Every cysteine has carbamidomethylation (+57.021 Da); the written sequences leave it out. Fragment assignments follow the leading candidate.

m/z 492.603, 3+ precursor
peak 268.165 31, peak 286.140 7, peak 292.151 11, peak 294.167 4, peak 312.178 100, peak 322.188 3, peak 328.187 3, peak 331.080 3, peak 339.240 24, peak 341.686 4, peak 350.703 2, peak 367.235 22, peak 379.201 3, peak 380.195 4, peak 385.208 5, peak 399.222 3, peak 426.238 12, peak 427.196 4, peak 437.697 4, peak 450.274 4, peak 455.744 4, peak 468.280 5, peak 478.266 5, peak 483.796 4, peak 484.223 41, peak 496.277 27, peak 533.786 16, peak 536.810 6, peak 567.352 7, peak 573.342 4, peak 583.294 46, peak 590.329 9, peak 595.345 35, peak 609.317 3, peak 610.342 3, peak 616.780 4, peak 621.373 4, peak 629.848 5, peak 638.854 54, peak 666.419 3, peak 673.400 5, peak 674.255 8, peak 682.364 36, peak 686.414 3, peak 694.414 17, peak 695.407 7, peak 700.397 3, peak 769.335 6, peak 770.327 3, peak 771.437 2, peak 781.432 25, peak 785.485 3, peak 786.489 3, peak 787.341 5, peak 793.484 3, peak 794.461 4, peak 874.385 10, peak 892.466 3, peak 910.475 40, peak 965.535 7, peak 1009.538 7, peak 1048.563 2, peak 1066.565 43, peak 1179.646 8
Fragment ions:
m/z 312.18: y2
m/z 484.22: y4
m/z 583.29: y5
m/z 292.15: y5^2
m/z 682.36: y6
m/z 341.69: y6^2
m/z 781.43: y7
m/z 910.48: y8
m/z 455.74: y8^2
m/z 1009.54: y9
m/z 1066.57: y10
m/z 533.79: y10^2
m/z 1179.65: y11
m/z 590.33: y11^2
m/z 638.85: y12^2
m/z 426.24: y12^3
m/z 294.17: y2-H2O
m/z 892.47: y8-H2O
m/z 1048.56: y10-H2O
m/z 629.85: y12-H2O^2
m/z 268.17: PLG internal
m/z 286.14: GVE internal
m/z 328.19: VEV internal
m/z 367.24: PLGV internal
m/z 385.21: GVEV internal
m/z 399.22: LGVE internal
m/z 496.28: PLGVE internal
m/z 595.35: PLGVEV internal
Peptide: AQPLGVEVVVGDHR
Chance of being right: 99%
Lower-ranked matches: nothing close
PTMs: none
Monoisotopic mass: 1474.7892 Da
Explained intensity: 76%
Backbone bonds with an ion: 10 of 13
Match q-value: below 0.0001
Taxon: Myxococcus xanthus
Observed mass: 1474.787 Da
Residues the ladder does not order: A1-Q2, G11-D12, H13-R14

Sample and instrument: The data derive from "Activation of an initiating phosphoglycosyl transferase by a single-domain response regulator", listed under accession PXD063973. Origin (species): Myxococcus xanthus DK 1622. Sample details: strain: DK1622 background; material: cells. Protein digestion was performed with trypsin. How were the spectra acquired? On Orbitrap Exploris 480, using HCD.